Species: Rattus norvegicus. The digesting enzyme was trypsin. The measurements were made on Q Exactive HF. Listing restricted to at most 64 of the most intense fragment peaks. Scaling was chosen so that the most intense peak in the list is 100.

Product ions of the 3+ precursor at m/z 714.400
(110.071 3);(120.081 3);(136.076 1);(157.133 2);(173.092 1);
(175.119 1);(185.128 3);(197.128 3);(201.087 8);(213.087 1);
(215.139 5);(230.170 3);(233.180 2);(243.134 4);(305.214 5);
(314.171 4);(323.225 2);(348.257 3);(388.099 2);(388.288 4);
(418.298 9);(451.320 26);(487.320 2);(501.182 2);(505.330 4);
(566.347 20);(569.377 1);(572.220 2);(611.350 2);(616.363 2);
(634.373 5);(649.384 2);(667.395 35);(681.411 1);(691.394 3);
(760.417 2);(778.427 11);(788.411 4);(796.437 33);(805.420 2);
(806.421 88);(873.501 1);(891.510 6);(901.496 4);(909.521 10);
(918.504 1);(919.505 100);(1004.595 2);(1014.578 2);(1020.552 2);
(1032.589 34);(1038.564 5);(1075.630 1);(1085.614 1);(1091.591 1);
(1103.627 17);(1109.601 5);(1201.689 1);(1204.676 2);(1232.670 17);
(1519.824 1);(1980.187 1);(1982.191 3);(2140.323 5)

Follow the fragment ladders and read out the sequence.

The precursor has m/z 714.400 and charge 3+, which gives a neutral mass of 2140.178 Da.

In the y series, reading runs from the C-terminus and begins at water plus a proton (19.018):
y1 451.320: +432.302 = K(+304.21)
y2 566.347: +115.027 = D
y3 667.395: +101.048 = T
y4 796.437: +129.042 = E
y5 909.521: +113.084 = L/I
y6 1038.564: +129.043 = E
y7 1109.601: +71.037 = A
How far from the last y ion to MH+? 1031.58 = a gap, not read here

b ladder from the N-terminus, baseline proton = 1.007:
b1 418.298: +417.291 = L/I with the terminal +304.21
b2 505.330: +87.032 = S
b3 634.373: +129.043 = E
b4 691.394: +57.021 = G
b5 806.421: +115.027 = D
b6 919.505: +113.084 = L/I
b7 1032.589: +113.084 = L/I
b8 1103.627: +71.038 = A
b9 1232.670: +129.043 = E

The spectrum is assigned to [TMTpro]-LSEGDLLAEIETDK[TMTpro], calculated mass 2140.176 Da. The ladders do not distinguish L from I.

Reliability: 99%
Labelled peaks: 157.133 is LA-CO internal; 173.092 is AE-CO internal; 185.128 is LA internal; 201.087 is AE internal; 215.139 is EI-CO internal; 243.134 is EI internal; 305.214 is cleaved tag; 314.171 is LAE internal; 418.298 is b1; 451.320 is y1; 487.320 is b2-H2O; 505.330 is b2; 566.347 is y2; 616.363 is b3-H2O; 634.373 is b3; 649.384 is y3-H2O; 667.395 is y3; 691.394 is b4; 778.427 is y4-H2O; 788.411 is b5-H2O; 796.437 is y4; 806.421 is b5; 891.510 is y5-H2O; 901.496 is b6-H2O; 909.521 is y5; 919.505 is b6; 1004.595 is a7; 1014.578 is b7-H2O; 1020.552 is y6-H2O; 1032.589 is b7; 1038.564 is y6; 1075.630 is a8; 1085.614 is b8-H2O; 1091.591 is y7-H2O; 1103.627 is b8; 1109.601 is y7; 1204.676 is y8-H2O; 1232.670 is b9